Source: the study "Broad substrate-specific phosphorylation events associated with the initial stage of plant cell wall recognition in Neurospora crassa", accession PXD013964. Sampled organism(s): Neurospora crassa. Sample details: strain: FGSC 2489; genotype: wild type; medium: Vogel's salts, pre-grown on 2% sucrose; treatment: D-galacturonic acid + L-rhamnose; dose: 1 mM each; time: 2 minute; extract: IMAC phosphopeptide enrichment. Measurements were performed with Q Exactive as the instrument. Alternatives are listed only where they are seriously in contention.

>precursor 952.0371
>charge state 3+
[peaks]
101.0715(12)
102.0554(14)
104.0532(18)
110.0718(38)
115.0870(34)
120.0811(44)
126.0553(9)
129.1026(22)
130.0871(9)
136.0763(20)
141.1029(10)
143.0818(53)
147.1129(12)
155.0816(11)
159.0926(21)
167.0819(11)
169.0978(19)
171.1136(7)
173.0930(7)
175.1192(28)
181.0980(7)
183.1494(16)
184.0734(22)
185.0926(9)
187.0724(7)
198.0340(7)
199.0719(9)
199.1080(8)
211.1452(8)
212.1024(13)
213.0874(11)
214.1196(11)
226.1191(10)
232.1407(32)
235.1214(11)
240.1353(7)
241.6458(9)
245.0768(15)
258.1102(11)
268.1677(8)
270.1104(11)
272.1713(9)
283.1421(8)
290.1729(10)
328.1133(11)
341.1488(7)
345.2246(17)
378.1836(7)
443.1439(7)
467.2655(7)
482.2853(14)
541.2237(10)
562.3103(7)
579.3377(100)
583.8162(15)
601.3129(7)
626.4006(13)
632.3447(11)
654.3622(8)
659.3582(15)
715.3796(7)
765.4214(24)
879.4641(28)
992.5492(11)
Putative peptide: AAADT(ph)EDEEDMGDEGDMLNWPHLGR (0.99)
Modified residues: phosphorylation on T5
Mass error: -0.0 ppm
Stretches of unproven order: D4-M17
Assignments: 102.0554 imm. E; 104.0532 imm. M; 110.0718 imm. H; 115.0870 a2; 143.0818 b2; 159.0926 imm. W; 171.1136 int LG; 175.1192 y1; 187.0724 int AD; 214.1196 b3; 232.1407 y2; 235.1214 int PH; 241.6458 y4^2; 245.0768 int ED; 258.1102 int AAD; 290.1729 y5^2; 345.2246 y3; 482.2853 y4; 541.2237 b6-H3PO4; 579.3377 y5; 765.4214 y6; 879.4641 y7; 992.5492 y8